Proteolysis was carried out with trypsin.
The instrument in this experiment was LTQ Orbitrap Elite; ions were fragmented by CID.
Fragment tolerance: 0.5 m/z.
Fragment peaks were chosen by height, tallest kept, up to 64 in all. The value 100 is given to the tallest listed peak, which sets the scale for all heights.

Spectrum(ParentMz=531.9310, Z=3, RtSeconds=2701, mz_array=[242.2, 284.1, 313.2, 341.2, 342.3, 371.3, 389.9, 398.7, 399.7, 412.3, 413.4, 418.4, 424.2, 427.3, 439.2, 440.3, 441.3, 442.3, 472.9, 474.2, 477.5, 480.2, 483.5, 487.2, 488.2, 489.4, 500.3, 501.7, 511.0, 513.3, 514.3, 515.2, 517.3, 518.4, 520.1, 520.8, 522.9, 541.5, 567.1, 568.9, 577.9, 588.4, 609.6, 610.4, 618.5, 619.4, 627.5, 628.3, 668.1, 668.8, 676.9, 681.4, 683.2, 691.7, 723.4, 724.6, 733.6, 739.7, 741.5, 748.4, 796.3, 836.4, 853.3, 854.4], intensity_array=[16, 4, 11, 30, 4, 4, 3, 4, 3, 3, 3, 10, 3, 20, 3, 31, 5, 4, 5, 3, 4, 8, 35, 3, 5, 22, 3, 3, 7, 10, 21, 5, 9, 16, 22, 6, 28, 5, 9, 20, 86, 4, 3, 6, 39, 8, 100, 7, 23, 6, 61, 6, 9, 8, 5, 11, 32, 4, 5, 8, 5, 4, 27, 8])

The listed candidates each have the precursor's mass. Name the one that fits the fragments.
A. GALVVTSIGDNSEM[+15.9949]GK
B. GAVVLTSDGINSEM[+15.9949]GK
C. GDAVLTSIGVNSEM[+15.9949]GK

A fits best.

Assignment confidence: secure, 99%
Interpreted peaks: 242.2 (b3) | 313.2 (a4) | 341.2 (b4) | 418.4 (y8-H2O(2+)) | 427.3 (y8(2+)) | 440.3 (b5) | 441.3 (b5 M+1) | 480.2 (y4) | 483.5 (y9(2+)) | 513.3 (a6) | 514.3 (b11(2+)) | 518.4 (y10-H2O(2+)) | 541.5 (b6) | 567.1 (y5) | 568.9 (y11-H2O(2+)) | 577.9 (y11(2+)) | 627.5 (y12(2+)) | 676.9 (y13(2+)) | 681.4 (y6) | 723.4 (b8-H2O) | 724.6 (b15(2+) or y14-H2O(2+)) | 733.6 (y14(2+)) | 741.5 (b8) | 796.3 (y7) | 853.3 (y8) | 854.4 (y8 M+1)